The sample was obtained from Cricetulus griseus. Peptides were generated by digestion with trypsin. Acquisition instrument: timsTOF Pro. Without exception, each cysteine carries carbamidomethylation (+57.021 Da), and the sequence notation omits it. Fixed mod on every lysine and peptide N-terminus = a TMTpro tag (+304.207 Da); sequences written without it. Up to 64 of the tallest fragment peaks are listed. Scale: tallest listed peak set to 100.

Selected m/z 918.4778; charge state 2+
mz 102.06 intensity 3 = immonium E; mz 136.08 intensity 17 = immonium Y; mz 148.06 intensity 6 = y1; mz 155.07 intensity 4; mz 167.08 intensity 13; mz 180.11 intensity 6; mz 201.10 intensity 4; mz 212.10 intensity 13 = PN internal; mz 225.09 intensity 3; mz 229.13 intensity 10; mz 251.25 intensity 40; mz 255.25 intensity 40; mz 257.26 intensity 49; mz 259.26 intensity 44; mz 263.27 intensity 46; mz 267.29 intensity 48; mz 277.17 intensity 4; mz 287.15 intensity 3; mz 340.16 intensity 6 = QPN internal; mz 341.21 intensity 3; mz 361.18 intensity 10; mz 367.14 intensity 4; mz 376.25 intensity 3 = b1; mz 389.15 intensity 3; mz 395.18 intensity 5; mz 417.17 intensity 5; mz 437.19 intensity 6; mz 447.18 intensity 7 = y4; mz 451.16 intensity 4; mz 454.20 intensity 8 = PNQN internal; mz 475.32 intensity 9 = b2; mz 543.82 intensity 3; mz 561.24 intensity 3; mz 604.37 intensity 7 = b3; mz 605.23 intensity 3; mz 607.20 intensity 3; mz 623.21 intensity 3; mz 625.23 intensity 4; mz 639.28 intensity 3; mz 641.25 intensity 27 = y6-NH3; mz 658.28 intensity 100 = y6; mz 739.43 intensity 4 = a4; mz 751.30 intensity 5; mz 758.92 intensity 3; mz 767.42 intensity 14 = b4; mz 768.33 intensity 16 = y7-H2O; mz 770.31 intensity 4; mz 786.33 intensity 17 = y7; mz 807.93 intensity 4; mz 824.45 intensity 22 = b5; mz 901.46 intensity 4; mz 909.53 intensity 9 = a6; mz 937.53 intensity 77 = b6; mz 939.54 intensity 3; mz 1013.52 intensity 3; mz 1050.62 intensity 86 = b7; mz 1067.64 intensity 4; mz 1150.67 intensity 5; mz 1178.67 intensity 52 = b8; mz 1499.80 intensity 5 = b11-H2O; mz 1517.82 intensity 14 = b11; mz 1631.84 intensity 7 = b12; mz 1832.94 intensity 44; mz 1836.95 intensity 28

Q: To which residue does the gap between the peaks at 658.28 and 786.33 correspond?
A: A difference of 128.05 is observed; it matches glutamine (Q), residue mass 128.06.

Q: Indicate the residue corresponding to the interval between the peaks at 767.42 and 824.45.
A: Observed 57.03, residue mass 57.02, matched to glycine (G).

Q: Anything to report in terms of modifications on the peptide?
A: None to report.

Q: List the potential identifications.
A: AVEYGLIQPNQNGE
Est. probability: 0.99

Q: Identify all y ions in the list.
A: y1, y4, y6 and y7.